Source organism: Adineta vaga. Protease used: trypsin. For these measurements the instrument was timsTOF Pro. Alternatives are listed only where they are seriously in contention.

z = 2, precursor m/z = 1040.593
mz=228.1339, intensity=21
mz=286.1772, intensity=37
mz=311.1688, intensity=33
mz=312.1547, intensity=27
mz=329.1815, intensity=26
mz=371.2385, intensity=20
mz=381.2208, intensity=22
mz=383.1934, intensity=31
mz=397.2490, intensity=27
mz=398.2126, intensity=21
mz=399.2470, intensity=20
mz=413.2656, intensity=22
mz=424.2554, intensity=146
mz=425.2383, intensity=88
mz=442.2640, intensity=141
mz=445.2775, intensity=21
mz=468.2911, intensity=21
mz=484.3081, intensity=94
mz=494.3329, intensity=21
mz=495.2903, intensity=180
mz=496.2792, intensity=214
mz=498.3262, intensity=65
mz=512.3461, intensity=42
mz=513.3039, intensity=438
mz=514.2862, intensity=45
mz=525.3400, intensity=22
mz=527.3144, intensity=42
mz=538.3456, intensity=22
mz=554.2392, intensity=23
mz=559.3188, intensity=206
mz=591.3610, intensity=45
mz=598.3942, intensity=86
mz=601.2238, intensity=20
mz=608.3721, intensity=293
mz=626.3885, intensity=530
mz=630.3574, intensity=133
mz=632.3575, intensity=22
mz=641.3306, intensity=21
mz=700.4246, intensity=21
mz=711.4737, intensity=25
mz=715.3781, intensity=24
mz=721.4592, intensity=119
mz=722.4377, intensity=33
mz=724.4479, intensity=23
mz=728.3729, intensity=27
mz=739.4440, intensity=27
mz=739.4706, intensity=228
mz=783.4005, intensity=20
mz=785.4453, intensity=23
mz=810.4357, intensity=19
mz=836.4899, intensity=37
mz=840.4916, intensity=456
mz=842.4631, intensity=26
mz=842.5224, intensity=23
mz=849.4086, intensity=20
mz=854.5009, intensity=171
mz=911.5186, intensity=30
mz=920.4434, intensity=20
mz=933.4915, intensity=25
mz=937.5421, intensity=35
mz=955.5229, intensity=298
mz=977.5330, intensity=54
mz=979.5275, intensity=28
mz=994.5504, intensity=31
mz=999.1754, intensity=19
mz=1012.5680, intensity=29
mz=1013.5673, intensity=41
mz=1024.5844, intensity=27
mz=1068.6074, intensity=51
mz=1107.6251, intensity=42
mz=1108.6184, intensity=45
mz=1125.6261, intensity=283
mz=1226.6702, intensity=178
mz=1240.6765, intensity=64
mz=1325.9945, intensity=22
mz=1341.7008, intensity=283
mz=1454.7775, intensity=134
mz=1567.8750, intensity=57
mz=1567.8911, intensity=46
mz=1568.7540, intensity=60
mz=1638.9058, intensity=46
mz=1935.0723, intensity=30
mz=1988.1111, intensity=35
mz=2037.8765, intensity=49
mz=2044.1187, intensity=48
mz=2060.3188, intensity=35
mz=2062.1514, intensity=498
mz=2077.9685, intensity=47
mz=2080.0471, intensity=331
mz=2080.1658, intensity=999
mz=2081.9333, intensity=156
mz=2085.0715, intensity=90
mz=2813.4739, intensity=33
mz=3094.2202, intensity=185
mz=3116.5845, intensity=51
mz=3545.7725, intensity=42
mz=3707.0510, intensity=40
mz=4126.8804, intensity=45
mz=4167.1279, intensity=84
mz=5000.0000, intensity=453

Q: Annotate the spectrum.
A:
445.2775	y(4)+
559.3188	y(5)+ +N
630.3574	y(6)+ +A
840.4916	y(8)+ +PL
955.5229	y(9)+ +D
1068.6074	y(10)+ +I
1125.6261	y(11)+ +G
1226.6702	y(12)+ +T
1341.7008	y(13)+ +D
1454.7775	y(14)+ +L
1567.8750	y(15)+ +I
1638.9058	y(16)+ +A
228.1339	b(2)+ +QV
329.1815	b(3)+ +T
442.2640	b(4)+ +I
513.3039	b(5)+ +A
626.3885	b(6)+ +I
739.4706	b(7)+ +L
854.5009	b(8)+ +D
1012.5680	b(10)+ +TG
1240.6765	b(12)+ +ID
1935.0723	y(19)-NH3+
311.1688	b(3)-H2O+
312.1547	b(3)-NH3+
424.2554	b(4)-H2O+
425.2383	b(4)-NH3+
495.2903	b(5)-H2O+
496.2792	b(5)-NH3+
608.3721	b(6)-H2O+
721.4592	b(7)-H2O+
722.4377	b(7)-NH3+
836.4899	b(8)-H2O+
937.5421	b(9)-H2O+
994.5504	b(10)-H2O+
1108.6184	b(11)-NH3+
598.3942	a(6)+
711.4737	a(7)+
2080.1658	precursor+
286.1772	TIA internal
383.1934	GIDP internal

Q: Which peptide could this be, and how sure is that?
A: QVTIAILDTGIDPLANGLQK (near certain)

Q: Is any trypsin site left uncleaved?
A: It has none.

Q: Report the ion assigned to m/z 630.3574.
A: The ion at m/z 630.3574 is y(6)+, corresponding to the last 6 residues (ANGLQK), charge 1+.